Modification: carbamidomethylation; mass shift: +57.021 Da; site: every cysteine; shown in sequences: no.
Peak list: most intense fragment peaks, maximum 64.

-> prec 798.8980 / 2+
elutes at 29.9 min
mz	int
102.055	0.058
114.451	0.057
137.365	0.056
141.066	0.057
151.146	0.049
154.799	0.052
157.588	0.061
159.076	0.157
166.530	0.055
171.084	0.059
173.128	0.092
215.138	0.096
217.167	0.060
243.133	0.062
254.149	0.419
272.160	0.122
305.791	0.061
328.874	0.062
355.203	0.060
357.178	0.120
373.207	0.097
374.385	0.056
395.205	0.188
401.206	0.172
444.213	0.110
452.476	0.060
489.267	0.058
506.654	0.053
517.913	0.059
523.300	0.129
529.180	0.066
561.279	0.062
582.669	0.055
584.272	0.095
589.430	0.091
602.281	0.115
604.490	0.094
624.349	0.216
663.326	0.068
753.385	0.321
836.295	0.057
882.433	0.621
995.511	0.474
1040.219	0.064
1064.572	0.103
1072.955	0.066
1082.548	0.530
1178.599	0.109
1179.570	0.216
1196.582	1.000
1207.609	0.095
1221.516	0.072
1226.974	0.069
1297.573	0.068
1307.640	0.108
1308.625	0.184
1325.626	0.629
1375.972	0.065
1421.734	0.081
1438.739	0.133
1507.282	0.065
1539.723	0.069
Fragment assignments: {"395.205": "y3", "523.300": "y4", "624.349": "y5", "753.385": "y6", "882.433": "y7", "995.511": "y8", "1082.548": "y9", "1196.582": "y10", "1325.626": "y11", "663.326": "y11++", "1438.739": "y12", "159.076": "b2", "272.160": "b3", "401.206": "b4", "602.281": "b6", "1178.599": "y10-H2O", "1179.570": "y10-NH3", "1307.640": "y11-H2O", "1308.625": "y11-NH3", "141.066": "b2-H2O", "254.149": "b3-H2O", "584.272": "b6-H2O", "373.207": "a4", "215.138": "LE-CO internal", "243.133": "LE internal", "357.178": "LEN internal", "444.213": "SLEN internal", "102.055": "imm E"}
Ranked matches:
1. ASLENSLEETKGRY [near certain]
Calculated monoisotopic mass: 1595.7791 Da
Mass error: +1.5 ppm
Matched intensity: 75%
Order taken from the database: A1-S2, G12-Y14

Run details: This sample is of Homo sapiens origin. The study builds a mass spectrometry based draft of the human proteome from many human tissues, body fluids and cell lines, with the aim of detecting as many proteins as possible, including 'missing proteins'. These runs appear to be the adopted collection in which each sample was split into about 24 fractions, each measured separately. Acquired with HCD fragmentation.